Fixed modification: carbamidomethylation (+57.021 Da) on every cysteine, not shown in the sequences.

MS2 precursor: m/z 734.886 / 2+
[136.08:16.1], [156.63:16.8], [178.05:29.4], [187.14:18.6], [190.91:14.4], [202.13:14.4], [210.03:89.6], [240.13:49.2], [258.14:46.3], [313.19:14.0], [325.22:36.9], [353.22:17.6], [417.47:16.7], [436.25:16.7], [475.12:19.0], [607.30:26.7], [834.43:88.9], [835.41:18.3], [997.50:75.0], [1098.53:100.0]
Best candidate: VGTITYVGAGNSTTK, fairly confident
Calculated mass: 1467.7569 Da; Intensity explained: 60%; Order not fixed by the main ion series: V1-T3, V7-A9, G10-N11, S12-K15
Peak labels: 136.08 (immonium Y), 240.13 (b3-H2O+), 258.14 (b3+), 353.22 (b4-H2O+), 436.25 (y4+), 607.30 (y6+), 834.43 (y9+), 997.50 (y10+), 1098.53 (y11+)

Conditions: Cleaved with trypsin. The spectra come from Q Exactive, and fragmentation was by HCD.